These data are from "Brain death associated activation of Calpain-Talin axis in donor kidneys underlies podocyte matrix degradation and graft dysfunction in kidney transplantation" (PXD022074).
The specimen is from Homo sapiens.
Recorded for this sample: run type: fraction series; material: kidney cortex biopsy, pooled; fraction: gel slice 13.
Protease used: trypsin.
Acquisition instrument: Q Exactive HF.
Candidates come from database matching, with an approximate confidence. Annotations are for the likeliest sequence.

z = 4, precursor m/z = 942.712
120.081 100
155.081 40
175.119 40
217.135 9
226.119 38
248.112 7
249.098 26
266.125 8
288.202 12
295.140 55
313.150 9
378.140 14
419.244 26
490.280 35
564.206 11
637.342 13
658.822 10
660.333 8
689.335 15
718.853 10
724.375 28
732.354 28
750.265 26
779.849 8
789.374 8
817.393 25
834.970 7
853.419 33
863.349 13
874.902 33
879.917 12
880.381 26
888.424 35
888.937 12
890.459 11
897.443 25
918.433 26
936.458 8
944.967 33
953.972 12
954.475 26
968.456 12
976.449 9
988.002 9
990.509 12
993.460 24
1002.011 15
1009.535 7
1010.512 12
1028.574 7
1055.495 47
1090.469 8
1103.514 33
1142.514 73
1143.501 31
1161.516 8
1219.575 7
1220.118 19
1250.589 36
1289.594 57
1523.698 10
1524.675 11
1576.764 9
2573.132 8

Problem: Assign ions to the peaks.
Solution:
175.12	y1 +R
288.20	y2 +I
419.24	y3 +M
490.28	y4 +A
637.34	y5 +F
724.38	y6 +S
853.42	y7 +E
968.46	y8 +D
1055.50	y9 +S
1142.51	y10 +S
1289.59	y11 +F
1523.70	y13 +SF
874.90	y16^2 +PGA
988.00	y18^2 +IL
266.13	b2 +QH
880.38	b8
993.46	b9 +I
897.44	b17^2
953.97	b18^2 +I
1010.51	b19^2 +L
248.11	b2-H2O
249.10	b2-NH3
378.14	b3-NH3
564.21	b5-NH3
750.27	b7-NH3
863.35	b8-NH3
976.45	b9-NH3
1090.47	b10-NH3
1161.52	b11-NH3
888.42	b17-H2O^2
888.94	b17-NH3^2
944.97	b18-H2O^2
1002.01	b19-NH3^2
155.08	internal PG
226.12	internal PGA
313.15	internal PGAS
120.08	immonium F
954.48	b18^2+i

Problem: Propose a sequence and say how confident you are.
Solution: QHEADADLINAGKETVTILPGASFFSSDESFAMIR (confident, 99%)